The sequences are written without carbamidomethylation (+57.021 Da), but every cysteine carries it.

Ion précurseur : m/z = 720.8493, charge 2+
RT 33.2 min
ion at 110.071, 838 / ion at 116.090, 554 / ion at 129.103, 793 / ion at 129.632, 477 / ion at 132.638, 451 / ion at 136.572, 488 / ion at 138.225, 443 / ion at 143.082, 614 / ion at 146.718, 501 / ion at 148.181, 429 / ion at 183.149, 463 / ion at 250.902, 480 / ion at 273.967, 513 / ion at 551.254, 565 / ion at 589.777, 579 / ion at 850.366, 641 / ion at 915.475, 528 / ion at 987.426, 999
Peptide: AATPIHNCDVAGSK (prob. 60%)
Fragment annotation: y8 (850.366); y9 (987.426); b2 (143.082); y1-H2O (129.103); imm H (110.071)

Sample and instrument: The study's record names Leishmania tarentolae and Trypanosoma cruzi cruzi. The digest was prepared with trypsin. Fragmentation was carried out by HCD, with Q Exactive as the instrument.